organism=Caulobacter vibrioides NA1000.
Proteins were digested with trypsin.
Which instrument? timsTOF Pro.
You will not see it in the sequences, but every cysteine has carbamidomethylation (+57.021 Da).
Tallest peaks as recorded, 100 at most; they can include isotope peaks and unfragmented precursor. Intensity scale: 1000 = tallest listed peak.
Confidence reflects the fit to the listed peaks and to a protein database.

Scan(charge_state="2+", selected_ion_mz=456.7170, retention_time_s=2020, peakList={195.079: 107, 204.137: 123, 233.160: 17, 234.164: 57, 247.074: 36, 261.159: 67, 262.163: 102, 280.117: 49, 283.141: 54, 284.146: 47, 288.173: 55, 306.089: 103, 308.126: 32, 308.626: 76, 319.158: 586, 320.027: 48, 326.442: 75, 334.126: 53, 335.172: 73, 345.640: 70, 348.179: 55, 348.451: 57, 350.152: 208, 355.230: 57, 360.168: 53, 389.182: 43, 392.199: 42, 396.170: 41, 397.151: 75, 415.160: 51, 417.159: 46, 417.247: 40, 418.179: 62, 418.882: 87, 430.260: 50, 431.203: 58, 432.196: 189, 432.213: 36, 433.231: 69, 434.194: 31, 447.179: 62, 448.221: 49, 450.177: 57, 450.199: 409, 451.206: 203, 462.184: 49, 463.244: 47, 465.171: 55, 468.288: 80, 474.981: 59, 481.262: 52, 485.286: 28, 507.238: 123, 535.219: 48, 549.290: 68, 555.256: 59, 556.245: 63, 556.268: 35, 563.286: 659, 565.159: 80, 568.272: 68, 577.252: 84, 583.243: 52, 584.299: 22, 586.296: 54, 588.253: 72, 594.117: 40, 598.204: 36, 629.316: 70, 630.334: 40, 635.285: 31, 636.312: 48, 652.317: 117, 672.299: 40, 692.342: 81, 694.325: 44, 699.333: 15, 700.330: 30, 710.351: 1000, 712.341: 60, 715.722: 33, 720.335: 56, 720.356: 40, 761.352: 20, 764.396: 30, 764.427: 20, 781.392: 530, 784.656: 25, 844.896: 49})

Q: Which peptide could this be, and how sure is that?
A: {"MAFIMDGK": "99%"}

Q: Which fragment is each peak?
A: {"204.137": "y2", "247.074": "int MD", "261.159": "int FI", "319.158": "y3", "350.152": "b3", "392.199": "int FIM", "432.196": "y4-H2O", "450.199": "y4", "451.206": "y4 M+1", "463.244": "b4", "563.286": "y5", "692.342": "y6-H2O", "710.351": "y6", "781.392": "y7"}

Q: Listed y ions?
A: y2, y3, y4, y5, y6 and y7.

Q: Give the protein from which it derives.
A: Aminoacyl peptidase (CCNA_02753, A0A0H3C9W9), residues 138 to 145.

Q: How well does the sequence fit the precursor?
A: m/z (calc) = 456.7195; error = -5.5 ppm.

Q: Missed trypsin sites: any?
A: None were missed.